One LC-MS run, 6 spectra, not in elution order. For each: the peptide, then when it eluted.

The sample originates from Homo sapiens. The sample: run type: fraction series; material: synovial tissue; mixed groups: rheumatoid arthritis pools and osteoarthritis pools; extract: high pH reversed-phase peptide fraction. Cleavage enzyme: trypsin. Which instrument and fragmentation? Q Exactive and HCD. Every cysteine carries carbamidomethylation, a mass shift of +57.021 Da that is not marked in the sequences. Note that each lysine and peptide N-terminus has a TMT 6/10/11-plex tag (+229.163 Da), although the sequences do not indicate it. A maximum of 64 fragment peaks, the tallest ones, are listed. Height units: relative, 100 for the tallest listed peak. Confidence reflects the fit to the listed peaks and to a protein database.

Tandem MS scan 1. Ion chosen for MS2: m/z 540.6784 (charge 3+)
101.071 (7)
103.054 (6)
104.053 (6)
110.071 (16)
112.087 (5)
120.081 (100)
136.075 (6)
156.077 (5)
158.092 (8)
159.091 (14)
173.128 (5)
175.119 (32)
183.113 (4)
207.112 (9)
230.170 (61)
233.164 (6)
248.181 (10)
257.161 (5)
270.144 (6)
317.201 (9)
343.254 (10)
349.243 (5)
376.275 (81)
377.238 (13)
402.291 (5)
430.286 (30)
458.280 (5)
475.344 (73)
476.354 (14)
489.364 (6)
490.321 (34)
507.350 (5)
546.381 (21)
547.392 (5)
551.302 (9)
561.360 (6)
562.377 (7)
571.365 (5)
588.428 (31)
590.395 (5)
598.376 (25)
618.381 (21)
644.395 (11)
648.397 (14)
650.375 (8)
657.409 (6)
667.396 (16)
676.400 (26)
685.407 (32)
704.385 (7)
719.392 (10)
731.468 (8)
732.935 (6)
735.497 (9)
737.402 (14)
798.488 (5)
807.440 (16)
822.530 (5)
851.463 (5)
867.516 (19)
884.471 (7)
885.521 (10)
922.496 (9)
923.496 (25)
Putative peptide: SLPASLSFLVK (99%)
Peak assignments: 120.08 imm F, 376.28 y1, 475.34 y2, 230.17 intact tag, 685.41 b5, 588.43 y3, 430.29 b2, 598.38 b4, 867.52 b7-18, 667.40 b5-18, 885.52 b7, 317.20 b1, 735.50 y4, 657.41 a5, 798.49 b6, 822.53 y5, 402.29 a2
Elution time: 52.7 minutes

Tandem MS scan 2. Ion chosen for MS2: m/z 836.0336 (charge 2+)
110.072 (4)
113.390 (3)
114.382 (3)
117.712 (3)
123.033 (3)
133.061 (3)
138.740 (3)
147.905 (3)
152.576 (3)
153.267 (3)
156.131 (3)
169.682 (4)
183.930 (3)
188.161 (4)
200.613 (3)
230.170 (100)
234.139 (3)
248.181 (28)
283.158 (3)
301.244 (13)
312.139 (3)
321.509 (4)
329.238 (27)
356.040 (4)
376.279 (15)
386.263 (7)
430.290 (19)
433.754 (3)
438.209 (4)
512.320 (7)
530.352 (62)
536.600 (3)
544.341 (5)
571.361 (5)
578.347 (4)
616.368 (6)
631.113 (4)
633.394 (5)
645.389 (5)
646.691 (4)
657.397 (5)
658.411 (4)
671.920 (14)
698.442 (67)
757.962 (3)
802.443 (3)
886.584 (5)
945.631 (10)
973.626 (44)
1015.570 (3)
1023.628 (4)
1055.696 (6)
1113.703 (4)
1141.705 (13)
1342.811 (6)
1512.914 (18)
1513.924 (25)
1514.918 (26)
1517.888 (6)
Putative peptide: VTWKPAPGK (99%)
Peak assignments: 230.17 intact tag, 698.44 y5, 530.35 y3, 973.63 b4, 329.24 b1, 430.29 b2, 376.28 y1, 671.92 y8^2, 301.24 a1, 1141.71 b6, 945.63 a4, 616.37 b3, 1342.81 y8, 1055.70 y6, 645.39 int. TWK, 571.36 b6^2
Elution time: 28.1 minutes

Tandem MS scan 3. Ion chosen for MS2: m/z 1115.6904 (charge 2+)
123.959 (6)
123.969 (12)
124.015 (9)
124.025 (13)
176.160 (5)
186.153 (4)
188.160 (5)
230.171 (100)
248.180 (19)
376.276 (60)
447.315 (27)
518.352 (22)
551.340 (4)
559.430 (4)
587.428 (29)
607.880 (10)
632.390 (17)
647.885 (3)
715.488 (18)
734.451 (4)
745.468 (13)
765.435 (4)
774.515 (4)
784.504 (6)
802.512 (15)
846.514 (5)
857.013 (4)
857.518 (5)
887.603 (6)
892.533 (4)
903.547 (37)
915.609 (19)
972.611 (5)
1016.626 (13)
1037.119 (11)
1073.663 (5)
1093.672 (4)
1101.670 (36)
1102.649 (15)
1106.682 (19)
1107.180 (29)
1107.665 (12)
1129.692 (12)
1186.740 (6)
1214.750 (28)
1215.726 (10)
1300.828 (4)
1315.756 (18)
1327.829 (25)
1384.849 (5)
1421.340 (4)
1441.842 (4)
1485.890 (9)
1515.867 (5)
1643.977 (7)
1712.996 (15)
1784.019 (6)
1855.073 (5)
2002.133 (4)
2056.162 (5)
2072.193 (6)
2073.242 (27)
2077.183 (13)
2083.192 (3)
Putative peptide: KQSLGELIGTLNAAK (99%)
Peak assignments: 230.17 intact tag, 376.28 y1, 903.55 y7, 1101.67 b6, 1107.18 precursor-17^2, 587.43 b1, 1214.75 b7, 447.32 y2, 1327.83 b8, 518.35 y3, 1106.68 precursor-18^2, 915.61 b4, 1315.76 y11, 715.49 b2, 632.39 y4, 802.51 b3, 1016.63 y8, 745.47 y5, 1129.69 y9, 607.88 b7^2, 1485.89 b10, 1643.98 y14, 887.60 a4, 784.50 b3-18, 972.61 b5, 857.52 b12^2 M+1, 1855.07 b14, 1384.85 b9, 1073.66 a6, 846.51 y6, 1515.87 y13, 734.45 b10-18^2, 559.43 a1, 774.52 a3, 892.53 b13^2, 857.01 b12^2
Elution time: 46.5 minutes

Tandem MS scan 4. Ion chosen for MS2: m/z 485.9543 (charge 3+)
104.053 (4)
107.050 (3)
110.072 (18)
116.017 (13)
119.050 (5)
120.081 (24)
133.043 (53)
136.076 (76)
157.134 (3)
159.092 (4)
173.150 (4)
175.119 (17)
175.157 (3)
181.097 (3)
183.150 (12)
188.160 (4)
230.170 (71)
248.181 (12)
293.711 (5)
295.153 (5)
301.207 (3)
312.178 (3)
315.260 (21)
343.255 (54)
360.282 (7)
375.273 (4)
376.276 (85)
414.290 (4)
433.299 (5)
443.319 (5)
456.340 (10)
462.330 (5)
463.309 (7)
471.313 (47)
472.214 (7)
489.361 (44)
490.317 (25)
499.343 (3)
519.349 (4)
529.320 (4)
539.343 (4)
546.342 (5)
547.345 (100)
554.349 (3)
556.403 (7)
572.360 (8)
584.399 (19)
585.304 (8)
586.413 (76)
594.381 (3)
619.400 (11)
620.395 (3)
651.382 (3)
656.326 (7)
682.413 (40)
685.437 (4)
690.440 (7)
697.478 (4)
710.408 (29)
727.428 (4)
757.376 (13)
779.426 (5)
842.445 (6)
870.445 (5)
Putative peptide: LFGYCPLK (99%)
Peak assignments: 547.35 b3, 376.28 y1, 136.08 imm Y, 586.41 y3, 230.17 intact tag, 343.26 b1, 133.04 imm C(cam), 489.36 y2, 682.41 a4, 710.41 b4, 120.08 imm F, 315.26 a1, 842.45 a5, 870.45 b5, 293.71 y3^2, 462.33 a2, 519.35 a3
Elution time: 42.9 minutes

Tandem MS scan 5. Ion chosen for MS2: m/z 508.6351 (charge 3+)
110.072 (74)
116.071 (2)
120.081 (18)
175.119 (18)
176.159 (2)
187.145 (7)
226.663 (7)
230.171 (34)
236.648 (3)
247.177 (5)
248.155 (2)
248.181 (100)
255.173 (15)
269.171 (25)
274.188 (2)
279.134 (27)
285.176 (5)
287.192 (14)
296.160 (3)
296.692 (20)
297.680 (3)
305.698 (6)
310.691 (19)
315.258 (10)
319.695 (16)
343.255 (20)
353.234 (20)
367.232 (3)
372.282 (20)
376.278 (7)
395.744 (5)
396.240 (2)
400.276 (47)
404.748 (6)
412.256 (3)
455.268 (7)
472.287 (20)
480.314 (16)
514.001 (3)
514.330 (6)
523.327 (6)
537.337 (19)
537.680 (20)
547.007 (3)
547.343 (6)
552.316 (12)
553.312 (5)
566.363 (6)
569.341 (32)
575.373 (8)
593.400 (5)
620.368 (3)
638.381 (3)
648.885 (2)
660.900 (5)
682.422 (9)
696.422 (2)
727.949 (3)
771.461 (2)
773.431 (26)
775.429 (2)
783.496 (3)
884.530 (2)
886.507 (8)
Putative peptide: GIHTLGFPPTVR (99%)
Peak assignments: 110.07 imm H, 400.28 b2, 230.17 intact tag, 569.34 y5, 773.43 y7, 269.17 b3^2, 472.29 y4, 372.28 a2, 310.69 b4-18^2, 537.34 b3, 175.12 y1, 120.08 imm F, 319.70 b4^2, 287.19 b1, 552.32 y5-17, 886.51 y8, 404.75 b6^2, 285.18 y5^2, 395.74 b6-18^2, 236.65 y4^2, 638.38 b4, 620.37 b4-18, 296.16 int. PPT, 367.23 b5-18^2, 274.19 y2
Elution time: 34.5 minutes

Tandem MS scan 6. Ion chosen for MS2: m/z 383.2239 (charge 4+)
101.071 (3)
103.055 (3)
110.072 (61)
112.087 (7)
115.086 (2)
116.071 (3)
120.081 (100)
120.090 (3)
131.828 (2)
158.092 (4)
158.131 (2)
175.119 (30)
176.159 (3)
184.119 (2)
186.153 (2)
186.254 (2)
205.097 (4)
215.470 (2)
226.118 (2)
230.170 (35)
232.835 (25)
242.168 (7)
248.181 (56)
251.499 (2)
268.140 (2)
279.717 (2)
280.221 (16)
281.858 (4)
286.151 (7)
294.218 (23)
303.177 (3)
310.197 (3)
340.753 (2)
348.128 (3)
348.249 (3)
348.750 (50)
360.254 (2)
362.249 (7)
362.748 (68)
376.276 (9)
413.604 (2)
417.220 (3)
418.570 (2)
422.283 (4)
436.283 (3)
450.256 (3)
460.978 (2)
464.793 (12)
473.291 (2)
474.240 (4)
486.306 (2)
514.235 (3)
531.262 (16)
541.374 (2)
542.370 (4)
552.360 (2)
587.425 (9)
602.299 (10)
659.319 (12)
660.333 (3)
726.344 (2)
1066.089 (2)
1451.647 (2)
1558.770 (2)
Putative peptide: KHFGAGGNQR (99%)
Peak assignments: 120.08 imm F, 362.75 b2^2, 110.07 imm H, 230.17 intact tag, 175.12 y1, 294.22 b1^2, 531.26 y5, 659.32 y7, 464.79 b4^2, 602.30 y6, 587.43 b1, 242.17 b2^3, 112.09 imm R-17, 286.15 y2-17, 205.10 int. FG, 158.09 y1-17, 474.24 y4, 303.18 y2, 436.28 b3^2, 417.22 y3, 310.20 b4^3, 101.07 imm Q, 514.24 y5-17
Elution time: 14.2 minutes